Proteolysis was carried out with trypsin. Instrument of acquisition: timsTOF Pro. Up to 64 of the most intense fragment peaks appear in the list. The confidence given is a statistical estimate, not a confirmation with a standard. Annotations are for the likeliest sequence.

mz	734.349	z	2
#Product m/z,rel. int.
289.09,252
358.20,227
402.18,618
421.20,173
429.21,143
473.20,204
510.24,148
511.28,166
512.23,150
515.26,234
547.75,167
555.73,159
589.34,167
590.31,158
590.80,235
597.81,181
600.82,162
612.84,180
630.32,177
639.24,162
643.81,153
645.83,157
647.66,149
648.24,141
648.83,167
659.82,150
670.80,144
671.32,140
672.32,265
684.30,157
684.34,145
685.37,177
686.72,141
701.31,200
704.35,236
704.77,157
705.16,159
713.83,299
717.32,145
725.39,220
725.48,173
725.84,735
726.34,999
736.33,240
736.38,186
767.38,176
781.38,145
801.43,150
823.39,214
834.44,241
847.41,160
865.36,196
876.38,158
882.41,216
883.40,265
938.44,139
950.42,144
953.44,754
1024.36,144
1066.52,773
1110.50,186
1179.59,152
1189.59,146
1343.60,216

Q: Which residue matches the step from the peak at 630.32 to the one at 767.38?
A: The observed gap, 137.06, agrees with the residue mass of histidine (H), 137.06.

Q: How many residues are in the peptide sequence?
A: It has 13 residues.

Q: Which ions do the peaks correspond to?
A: 289.09 -> b2 | 358.20 -> y3 | 402.18 -> b3 | 512.23 -> b9(2+) | 515.26 -> b4 | 590.31 -> y11(2+) | 630.32 -> y6 | 645.83 -> y12-NH3(2+) | 684.30 -> b6-NH3 | 725.84 -> precursor-NH3(2+) | 726.34 -> precursor-NH3(2+) isotope | 767.38 -> y7 | 865.36 -> y8-NH3 | 882.41 -> y8 | 953.44 -> y9 | 1066.52 -> y10 | 1110.50 -> b10 | 1179.59 -> y11

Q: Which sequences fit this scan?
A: C(cam)QLLADHANSPNK
Reliability: very high

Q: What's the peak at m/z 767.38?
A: m/z 767.38: y7, the last 7 residues (HANSPNK), charge 1+.

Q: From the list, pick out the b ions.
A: b2, b3, b4, b9 and b10.

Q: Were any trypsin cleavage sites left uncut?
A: It has none.